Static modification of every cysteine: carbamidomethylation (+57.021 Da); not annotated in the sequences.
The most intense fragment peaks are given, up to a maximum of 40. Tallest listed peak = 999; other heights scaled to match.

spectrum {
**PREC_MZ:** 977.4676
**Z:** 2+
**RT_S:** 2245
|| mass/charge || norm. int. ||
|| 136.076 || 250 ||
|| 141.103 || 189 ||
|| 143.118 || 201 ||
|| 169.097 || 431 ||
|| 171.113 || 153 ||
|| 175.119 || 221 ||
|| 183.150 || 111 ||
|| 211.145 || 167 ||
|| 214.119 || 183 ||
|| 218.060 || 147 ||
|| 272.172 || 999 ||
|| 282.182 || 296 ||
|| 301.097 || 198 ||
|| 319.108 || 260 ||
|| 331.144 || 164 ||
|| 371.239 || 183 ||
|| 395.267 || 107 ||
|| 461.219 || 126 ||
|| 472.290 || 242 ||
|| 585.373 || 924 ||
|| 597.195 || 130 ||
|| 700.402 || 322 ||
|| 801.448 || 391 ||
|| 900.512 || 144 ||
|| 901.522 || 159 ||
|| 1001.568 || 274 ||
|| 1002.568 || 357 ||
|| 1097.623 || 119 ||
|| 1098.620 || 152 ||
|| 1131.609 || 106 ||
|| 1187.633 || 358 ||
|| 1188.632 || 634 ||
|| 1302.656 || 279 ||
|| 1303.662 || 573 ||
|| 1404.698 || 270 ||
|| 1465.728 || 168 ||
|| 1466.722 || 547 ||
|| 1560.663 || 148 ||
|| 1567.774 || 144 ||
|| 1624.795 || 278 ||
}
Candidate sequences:
- GLCGTYDGETVTDLTVPR (confidence 0.99)
Formula: C82H132N22O31S; Precursor mass error: +2.9 ppm; Explained intensity: 54%; From protein: Vitellogenin A (VgA, A0A1L5LBJ0); Observed mass: 1952.921 Da; Residues whose order the peaks leave open: G1-L2, G4-T5, G8-E9
Fragment ions:
- 136.076: Imm-Y
- 143.118: a2
- 171.113: b2
- 175.119: y1
- 218.060: CG internal
- 272.172: y2
- 301.097: CGT-18 internal
- 319.108: CGT internal
- 331.144: b3
- 371.239: y3
- 472.290: y4
- 585.373: y5
- 700.402: y6
- 801.448: y7
- 900.512: y8
- 901.522: y8 13C
- 1001.568: y9
- 1187.633: y11
- 1302.656: y12
- 1465.728: y13

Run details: The sample: material: dried whole insect powder. The peptides result from digestion with trypsin. Acquired on Q Exactive HF.